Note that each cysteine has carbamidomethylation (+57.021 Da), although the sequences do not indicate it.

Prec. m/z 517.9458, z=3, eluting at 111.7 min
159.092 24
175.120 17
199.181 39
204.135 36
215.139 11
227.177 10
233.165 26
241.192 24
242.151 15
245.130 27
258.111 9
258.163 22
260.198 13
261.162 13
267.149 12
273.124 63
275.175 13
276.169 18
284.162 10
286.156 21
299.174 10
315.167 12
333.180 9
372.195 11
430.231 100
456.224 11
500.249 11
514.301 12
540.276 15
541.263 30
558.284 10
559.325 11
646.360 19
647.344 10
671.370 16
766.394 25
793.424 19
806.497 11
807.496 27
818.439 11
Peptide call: WVSTIFFLQPEGK [very strong, 99%]
PTMs: none | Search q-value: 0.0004 | Residues the ladder does not order: W1-V2, S3-F6, G12-K13
Identified fragments:
159.092 24 immonium W
175.120 17 unknown
199.181 39 unknown
204.135 36 y2
215.139 11 unknown
227.177 10 unknown
233.165 26 unknown
241.192 24 unknown
242.151 15 unknown
245.130 27 unknown
258.111 9 unknown
258.163 22 a2
260.198 13 unknown
261.162 13 unknown
267.149 12 unknown
273.124 63 unknown
275.175 13 unknown
276.169 18 unknown
284.162 10 unknown
286.156 21 b2
299.174 10 unknown
315.167 12 y3-H2O
333.180 9 y3
372.195 11 unknown
430.231 100 y4
456.224 11 b4-H2O
500.249 11 unknown
514.301 12 unknown
540.276 15 y5-H2O
541.263 30 y5-NH3
558.284 10 y5
559.325 11 unknown
646.360 19 unknown
647.344 10 unknown
671.370 16 y6
766.394 25 unknown
793.424 19 unknown
806.497 11 unknown
807.496 27 unknown
818.439 11 y7

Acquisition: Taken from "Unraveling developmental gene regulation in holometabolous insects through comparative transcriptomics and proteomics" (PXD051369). The sample originates from Bombyx mori. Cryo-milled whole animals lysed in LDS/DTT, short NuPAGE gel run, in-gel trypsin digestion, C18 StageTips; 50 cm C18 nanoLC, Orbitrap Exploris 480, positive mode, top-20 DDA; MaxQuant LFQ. Sample details: material: whole animal; time: pupa, day 3 post-pupation; stage: pupa. Peptides were generated by digestion with trypsin. Instrument: Orbitrap Exploris 480, HCD.